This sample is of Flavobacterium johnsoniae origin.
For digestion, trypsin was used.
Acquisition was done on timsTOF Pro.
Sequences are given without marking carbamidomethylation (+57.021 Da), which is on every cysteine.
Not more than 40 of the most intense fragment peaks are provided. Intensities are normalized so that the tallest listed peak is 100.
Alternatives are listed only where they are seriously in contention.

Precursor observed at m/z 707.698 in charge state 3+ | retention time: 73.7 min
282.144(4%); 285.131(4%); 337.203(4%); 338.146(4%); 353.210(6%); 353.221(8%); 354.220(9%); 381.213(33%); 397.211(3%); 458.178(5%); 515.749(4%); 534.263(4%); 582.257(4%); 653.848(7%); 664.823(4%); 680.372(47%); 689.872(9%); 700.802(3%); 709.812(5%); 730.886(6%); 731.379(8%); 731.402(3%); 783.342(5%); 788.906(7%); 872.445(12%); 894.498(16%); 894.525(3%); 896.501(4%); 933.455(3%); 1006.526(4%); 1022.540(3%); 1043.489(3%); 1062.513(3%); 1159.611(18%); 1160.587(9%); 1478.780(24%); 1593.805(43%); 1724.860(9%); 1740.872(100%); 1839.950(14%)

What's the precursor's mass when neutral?
Take the m/z, subtract 1.00728, multiply what remains by 3, and you get 2120.072 Da.

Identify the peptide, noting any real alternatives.
[-17.0265]-QVAVFDTAFHQTIPVEAHK (almost certain, 99%)

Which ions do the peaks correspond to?
680.372 = y6; 894.498 = y8; 1159.611 = y10; 653.848 = y11(2+); 1478.780 = y13; 1593.805 = y14; 1740.872 = y15; 1839.950 = y16; 282.144 = b3; 381.213 = b4; 664.823 = b12(2+); 730.886 = y13-H2O(2+); 731.379 = y13-NH3(2+); 353.221 = a4; 338.146 = internal EAH; 397.211 = internal PVEA; 534.263 = internal PVEAH

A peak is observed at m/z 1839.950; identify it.
The peak at m/z 1839.950 is y16: the last 16 residues (VFDTAFHQTIPVEAHK), charge 1+.

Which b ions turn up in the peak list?
b3, b4 and b12.

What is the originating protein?
Acetate kinase (ackA, A5FE24), residues 142 to 160.

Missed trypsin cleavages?
There are none.